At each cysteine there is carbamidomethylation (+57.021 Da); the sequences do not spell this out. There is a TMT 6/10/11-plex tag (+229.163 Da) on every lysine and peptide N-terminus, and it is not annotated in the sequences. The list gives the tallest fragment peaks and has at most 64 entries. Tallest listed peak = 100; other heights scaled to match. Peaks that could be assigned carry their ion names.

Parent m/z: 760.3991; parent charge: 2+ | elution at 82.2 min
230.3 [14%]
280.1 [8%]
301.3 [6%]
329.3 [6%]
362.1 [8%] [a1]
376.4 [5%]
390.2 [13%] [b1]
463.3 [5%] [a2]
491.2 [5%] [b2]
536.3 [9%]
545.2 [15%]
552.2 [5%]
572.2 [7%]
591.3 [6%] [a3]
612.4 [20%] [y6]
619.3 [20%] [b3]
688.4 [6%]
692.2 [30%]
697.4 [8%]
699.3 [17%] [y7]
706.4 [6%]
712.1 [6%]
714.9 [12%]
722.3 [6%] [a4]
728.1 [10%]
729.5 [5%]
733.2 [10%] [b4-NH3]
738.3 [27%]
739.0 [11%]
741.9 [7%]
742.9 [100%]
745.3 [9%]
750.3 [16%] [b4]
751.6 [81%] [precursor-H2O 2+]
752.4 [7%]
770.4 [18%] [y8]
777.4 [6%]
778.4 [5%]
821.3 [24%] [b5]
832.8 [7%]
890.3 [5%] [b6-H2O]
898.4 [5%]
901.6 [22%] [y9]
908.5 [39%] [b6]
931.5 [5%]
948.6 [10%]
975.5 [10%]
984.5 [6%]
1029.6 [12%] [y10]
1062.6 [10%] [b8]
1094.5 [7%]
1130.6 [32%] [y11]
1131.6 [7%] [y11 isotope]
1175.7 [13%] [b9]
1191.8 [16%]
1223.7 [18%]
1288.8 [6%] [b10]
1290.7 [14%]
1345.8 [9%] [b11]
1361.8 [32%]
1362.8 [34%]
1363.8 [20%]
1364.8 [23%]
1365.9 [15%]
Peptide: CTQMASPGLLGR [0.99]
Chemical formula: C60[13C]4H111N18[15N]O19S2 | Share of listed intensity explained: 42% | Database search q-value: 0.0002 | Neutral mass: 1518.784 Da

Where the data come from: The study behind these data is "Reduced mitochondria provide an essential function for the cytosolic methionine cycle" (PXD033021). The specimen is from Paratrimastix pyriformis. Peptides were produced with trypsin as the protease. The mass spectrometer used was Orbitrap Fusion, with CID as the fragmentation method. Low-resolution MS/MS; allow 0.5 m/z on fragment masses.